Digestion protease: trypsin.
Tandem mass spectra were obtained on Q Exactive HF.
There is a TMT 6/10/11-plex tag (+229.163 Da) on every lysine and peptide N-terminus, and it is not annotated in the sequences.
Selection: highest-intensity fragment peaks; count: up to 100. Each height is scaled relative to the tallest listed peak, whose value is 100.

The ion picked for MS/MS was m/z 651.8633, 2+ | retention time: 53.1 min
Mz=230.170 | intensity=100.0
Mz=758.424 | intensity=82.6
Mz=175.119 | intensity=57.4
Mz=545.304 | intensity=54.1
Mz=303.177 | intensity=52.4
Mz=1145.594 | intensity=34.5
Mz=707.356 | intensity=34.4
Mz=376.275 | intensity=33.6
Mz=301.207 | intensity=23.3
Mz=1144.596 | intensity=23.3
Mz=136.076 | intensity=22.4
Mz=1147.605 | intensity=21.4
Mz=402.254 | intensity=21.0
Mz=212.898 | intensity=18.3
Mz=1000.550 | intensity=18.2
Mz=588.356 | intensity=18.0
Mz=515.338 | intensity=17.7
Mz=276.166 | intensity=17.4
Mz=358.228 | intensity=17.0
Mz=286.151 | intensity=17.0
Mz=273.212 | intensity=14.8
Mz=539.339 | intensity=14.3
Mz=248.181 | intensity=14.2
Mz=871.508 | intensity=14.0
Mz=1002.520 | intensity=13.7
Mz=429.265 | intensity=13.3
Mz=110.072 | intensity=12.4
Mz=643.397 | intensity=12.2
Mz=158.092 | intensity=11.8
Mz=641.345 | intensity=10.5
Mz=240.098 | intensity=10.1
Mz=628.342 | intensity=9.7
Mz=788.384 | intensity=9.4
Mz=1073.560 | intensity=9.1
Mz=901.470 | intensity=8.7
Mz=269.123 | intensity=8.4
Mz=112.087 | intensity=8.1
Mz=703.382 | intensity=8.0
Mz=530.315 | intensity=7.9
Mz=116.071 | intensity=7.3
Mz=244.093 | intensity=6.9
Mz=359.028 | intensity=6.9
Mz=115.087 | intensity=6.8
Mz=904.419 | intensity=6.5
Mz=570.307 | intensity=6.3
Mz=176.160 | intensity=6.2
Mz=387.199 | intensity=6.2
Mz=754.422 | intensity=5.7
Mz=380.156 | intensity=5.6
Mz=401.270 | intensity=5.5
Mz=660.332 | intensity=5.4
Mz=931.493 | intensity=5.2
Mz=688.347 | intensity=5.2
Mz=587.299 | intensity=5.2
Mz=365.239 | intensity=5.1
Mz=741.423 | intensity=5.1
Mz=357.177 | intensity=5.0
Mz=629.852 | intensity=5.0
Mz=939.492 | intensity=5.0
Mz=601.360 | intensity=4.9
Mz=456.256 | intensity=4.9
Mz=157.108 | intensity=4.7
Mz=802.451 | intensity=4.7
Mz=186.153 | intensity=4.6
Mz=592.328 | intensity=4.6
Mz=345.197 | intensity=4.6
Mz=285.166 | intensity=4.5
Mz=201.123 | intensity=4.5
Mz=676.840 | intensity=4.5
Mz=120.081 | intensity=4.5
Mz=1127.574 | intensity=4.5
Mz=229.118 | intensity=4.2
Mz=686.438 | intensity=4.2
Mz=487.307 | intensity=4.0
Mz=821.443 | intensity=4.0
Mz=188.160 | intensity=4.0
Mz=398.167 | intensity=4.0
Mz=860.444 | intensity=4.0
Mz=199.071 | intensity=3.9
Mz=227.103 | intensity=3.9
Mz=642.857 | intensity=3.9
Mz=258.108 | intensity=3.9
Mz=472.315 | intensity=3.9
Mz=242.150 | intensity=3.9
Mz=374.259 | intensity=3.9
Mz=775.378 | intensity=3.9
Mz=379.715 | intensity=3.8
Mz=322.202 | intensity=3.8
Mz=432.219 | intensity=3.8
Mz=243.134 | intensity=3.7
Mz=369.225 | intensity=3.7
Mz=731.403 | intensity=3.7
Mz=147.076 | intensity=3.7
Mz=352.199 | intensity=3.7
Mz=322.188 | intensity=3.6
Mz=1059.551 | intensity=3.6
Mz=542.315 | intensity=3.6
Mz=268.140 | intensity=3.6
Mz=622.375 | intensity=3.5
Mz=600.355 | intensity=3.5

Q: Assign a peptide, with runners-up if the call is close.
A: ATLQDLEQR (almost certain, 99%)

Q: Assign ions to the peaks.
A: 112.087: immonium R-17 | 157.108: y1-18 | 158.092: y1-17 | 175.119: y1 | 230.170: whole tag | 273.212: a1 | 285.166: y2-18 | 286.151: y2-17 | 301.207: b1 | 303.177: y2 | 357.177: int LQD | 374.259: a2 | 402.254: b2 | 432.219: y3 | 515.338: b3 | 545.304: y4 | 642.857: parent-18^2+ | 643.397: b4 | 660.332: y5 | 758.424: b5 | 788.384: y6 | 871.508: b6 | 901.470: y7 | 1000.550: b7 | 1002.520: y8

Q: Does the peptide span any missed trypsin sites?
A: Zero missed sites.

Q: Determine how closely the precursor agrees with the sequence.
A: The calculated value is m/z 651.8644, and the resulting error is -1.7 ppm.

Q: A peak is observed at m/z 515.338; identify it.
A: You are looking at b3 at m/z 515.338, which corresponds to the first 3 residues (ATL), charge 1+.